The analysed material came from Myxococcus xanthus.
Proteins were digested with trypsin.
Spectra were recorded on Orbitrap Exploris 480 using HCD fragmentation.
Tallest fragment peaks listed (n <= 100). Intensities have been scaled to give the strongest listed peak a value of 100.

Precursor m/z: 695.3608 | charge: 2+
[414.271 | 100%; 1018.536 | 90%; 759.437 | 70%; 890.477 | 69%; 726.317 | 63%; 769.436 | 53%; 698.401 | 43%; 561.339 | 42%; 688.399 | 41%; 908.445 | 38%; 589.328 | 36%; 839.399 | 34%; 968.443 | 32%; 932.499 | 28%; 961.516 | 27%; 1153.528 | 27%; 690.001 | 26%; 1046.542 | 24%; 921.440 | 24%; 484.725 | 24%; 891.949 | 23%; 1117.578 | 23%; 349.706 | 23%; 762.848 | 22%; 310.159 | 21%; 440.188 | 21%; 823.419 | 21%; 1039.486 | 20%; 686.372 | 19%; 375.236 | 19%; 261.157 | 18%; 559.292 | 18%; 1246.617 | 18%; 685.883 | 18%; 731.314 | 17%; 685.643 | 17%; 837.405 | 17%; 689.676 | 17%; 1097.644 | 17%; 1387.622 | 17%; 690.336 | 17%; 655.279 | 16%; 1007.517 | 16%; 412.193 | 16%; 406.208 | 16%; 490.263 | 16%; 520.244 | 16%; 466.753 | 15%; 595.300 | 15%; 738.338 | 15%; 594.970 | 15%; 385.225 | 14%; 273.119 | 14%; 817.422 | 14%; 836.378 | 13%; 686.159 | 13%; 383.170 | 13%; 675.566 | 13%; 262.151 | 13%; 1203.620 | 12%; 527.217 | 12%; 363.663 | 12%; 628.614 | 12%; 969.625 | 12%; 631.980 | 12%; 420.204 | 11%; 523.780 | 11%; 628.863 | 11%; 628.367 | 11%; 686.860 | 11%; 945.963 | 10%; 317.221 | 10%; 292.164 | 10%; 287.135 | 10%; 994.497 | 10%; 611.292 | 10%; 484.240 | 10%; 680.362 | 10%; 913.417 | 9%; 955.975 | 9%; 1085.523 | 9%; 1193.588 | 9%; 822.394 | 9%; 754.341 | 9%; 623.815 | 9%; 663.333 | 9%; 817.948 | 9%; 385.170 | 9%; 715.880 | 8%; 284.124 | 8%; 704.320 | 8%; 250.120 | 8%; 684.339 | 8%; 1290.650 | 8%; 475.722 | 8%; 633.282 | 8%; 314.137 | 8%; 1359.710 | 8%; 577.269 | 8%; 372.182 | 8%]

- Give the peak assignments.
    262.151 y2
  375.236 y3
  490.263 y4
  589.328 y5
  688.399 y6
  759.437 y7
  890.477 y8
  961.516 y9
  1018.536 y10
  1203.620 y12
  1290.650 y13
  273.119 internal SGQ

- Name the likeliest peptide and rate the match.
  1. VSGQGAMAVVDLSR (confidence 99%)
Likely also present: TPDAVAVAFESER (2+), giving b3 314.137, b4 385.170, b5 484.240, y6 738.338, y7 837.405, y8 908.445, y9 1007.517, y11 1193.588